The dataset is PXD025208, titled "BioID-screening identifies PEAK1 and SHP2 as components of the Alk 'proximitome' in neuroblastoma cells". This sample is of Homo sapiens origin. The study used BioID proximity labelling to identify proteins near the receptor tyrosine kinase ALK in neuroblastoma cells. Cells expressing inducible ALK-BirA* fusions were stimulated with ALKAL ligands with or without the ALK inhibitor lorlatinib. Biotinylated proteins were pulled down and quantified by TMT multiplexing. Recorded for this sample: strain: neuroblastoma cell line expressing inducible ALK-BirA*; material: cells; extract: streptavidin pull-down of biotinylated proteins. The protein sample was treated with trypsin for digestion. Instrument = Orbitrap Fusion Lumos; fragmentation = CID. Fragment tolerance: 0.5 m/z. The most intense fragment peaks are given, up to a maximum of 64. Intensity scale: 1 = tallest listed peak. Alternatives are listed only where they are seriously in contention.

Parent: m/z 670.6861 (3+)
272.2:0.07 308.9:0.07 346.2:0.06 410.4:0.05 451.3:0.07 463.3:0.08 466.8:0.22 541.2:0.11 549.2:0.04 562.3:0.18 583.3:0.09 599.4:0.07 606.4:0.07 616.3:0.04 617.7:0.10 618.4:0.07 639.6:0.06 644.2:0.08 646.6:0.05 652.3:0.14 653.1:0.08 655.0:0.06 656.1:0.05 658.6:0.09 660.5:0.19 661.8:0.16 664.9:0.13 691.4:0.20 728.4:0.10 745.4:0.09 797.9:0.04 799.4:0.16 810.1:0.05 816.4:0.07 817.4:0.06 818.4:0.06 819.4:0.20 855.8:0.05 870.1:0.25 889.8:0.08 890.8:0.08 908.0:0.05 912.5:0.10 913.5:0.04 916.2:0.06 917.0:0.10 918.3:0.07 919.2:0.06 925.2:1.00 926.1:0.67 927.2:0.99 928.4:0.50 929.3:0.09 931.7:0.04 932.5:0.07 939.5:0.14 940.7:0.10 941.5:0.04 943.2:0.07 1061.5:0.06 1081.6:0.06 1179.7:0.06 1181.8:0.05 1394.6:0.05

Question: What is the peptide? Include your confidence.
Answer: [+304.2071]-SAVEQLC[+45.9877]LAESTRPR
Posterior probability: 99%

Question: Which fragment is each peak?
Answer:
272.2	y2
463.3	b2
466.8	b6^2
541.2	b7^2
562.3	b3
599.4	y5-17
616.3	y5
660.5	y11^2
664.9	parent-18^3
691.4	b4
728.4	y6-17
745.4	y6
799.4	y7-17
810.1	y14^2
816.4	y7
819.4	b5
870.1	b13^2
912.5	y8-17
913.5	y8-17 isotope
932.5	b6
1061.5	y9-17
1081.6	b7
1394.6	b10

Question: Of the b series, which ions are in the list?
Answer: b2, b3, b4, b5, b6, b7, b10 and b13.

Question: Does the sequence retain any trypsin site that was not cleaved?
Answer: No missed cleavages.

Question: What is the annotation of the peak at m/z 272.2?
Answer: The peak at m/z 272.2 is the ion y2, which here means the last 2 residues (PR), charge 1+.